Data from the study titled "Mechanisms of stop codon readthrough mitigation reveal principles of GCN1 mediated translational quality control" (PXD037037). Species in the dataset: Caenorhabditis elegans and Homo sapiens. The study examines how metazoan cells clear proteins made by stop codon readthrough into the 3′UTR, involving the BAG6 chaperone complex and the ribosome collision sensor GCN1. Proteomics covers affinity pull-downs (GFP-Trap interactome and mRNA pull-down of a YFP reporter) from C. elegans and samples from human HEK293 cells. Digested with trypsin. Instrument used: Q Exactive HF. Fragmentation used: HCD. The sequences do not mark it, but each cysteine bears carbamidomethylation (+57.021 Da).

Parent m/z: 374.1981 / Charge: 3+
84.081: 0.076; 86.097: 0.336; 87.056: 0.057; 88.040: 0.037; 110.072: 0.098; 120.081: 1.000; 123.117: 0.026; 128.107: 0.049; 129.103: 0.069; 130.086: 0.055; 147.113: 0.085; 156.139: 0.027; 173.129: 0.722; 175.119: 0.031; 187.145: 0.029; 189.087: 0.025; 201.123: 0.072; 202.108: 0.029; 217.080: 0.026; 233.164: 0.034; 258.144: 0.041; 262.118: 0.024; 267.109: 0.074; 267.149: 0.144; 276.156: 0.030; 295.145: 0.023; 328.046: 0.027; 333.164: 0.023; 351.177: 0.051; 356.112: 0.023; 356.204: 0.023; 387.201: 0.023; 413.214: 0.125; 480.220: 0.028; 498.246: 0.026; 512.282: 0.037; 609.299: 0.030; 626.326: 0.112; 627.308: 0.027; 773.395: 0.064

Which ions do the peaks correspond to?
imm. K-NH3 84.081 | imm. L/I 86.097 | imm. N 87.056 | imm. H 110.072 | imm. F 120.081 | y1-H2O 129.103 | y1-NH3 130.086 | y1 147.113 | a2 173.129 | b2 201.123 | y2-H2O 258.144 | int(FN) 262.118 | int(HE) 267.109 | int(FF-CO) 267.149 | y2 276.156 | int(FF) 295.145 | int(NVH) 351.177 | y6 2+ 387.201 | y3 413.214 | int(NVHE) 480.220 | int(FNVH) 498.246 | y4 512.282 | b5 609.299 | y5 626.326 | y6 773.395

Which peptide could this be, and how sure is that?
SLFFNVHEK
Confidence in the match: very strong

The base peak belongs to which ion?
The ion at m/z 120.081 is imm. F, corresponding to the immonium ion of phenylalanine.